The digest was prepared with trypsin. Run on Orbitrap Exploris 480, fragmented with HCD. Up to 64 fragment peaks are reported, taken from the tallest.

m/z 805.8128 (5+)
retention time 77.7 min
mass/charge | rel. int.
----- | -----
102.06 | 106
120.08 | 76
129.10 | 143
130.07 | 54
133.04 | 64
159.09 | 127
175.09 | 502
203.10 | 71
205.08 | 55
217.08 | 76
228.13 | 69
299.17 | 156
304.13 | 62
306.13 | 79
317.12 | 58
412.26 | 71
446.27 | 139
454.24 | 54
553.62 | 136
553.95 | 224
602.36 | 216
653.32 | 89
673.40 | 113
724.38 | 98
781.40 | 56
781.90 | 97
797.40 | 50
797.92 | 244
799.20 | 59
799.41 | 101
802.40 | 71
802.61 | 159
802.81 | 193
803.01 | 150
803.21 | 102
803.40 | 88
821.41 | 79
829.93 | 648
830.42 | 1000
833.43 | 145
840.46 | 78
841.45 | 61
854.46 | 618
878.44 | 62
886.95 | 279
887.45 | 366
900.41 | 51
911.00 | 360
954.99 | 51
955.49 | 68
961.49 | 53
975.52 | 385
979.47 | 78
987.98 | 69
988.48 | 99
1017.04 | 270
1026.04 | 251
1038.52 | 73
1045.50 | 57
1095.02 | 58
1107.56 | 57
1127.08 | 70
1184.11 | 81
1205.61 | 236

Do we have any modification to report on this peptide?
Yes. What should be reported: oxidation on W20 and carbamidomethylation on C29.

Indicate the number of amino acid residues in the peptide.
36 residues in total.

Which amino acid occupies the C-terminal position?
That is arginine (R).

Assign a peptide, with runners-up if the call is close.
  LNALKPDNRIESEGGLIETW(ox)NPNNKPFQC(cam)AGVALSR, probability 0.90

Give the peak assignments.
immonium E: 102.06
immonium F: 120.08
immonium C(cam): 133.04
immonium W: 159.09
internal ES: 217.08
b2: 228.13
b3: 299.17
internal TW(ox): 304.13
internal W(ox)N: 317.12
b4: 412.26
y4: 446.27
internal PNNK: 454.24
y15^3: 553.62
y15^3 isotope: 553.95
y6: 602.36
y7: 673.40
y13^2: 724.38
y14^2: 781.40
b15^2: 797.92
precursor-17^5: 802.40
precursor-17^5 isotope: 802.61
precursor-17^5 2nd isotope: 802.81
precursor-17^5 3rd isotope: 803.01
y15-17^2: 821.41
y15^2: 829.93
y15^2 isotope: 830.42
y8: 833.43
b16^2: 854.46
y16-17^2: 878.44
y16^2: 886.95
y16^2 isotope: 887.45
b17^2: 911.00
y9: 961.49
b18^2: 975.52
y17-17^2: 979.47
y17^2: 987.98
y17^2 isotope: 988.48
b19-18^2: 1017.04
b19^2: 1026.04
y18^2: 1038.52
b20^2: 1127.08
b21^2: 1184.11
y11: 1205.61

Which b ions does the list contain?
b2, b3, b4, b15, b16, b17, b18, b19, b20 and b21.